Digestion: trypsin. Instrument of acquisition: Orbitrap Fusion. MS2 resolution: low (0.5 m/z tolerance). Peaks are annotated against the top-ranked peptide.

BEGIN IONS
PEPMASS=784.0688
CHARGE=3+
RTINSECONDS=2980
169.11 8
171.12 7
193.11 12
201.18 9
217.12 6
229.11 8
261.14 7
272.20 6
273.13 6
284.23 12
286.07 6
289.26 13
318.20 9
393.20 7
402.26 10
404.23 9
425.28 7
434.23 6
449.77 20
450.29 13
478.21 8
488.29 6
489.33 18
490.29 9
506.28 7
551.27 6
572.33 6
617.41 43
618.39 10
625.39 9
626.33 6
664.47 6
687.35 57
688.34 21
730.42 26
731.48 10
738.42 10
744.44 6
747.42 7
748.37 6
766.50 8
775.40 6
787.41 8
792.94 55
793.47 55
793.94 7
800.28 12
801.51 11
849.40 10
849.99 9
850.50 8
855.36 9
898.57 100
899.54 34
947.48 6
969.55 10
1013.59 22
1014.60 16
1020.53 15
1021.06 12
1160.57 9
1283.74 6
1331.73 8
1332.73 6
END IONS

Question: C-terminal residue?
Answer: Arginine, written R.

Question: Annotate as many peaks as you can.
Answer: a2 at 193.11, y2-NH3 at 272.20, y2 at 289.26, b3-H2O at 318.20, b4 at 393.20, y3 at 402.26, y8^2 at 449.77, b5-H2O at 488.29, y4 at 489.33, b5 at 506.28, y5 at 617.41, y5 iso1 at 618.39, a6 at 625.39, y6 at 730.42, y6 iso1 at 731.48, a7 at 738.42, y14^2 at 744.44, b7 or b15-H2O^2 at 766.50, b15^2 at 775.40, y15^2 at 792.94, y7 at 801.51, y16^2 at 849.40, y8 at 898.57, y8 iso1 at 899.54, y9 at 1013.59, y9 iso1 at 1014.60, y10 at 1160.57, y12 at 1331.73, y12 iso1 at 1332.73

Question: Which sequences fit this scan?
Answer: GYDGIFLPGVGNFDPAIQSINR
Certainty: almost certain
Not ruled out: n/a

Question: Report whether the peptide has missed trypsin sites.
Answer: None were missed.

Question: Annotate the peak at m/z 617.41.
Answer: m/z 617.41 is labelled y5, which refers to the last 5 residues (QSINR), charge 1+.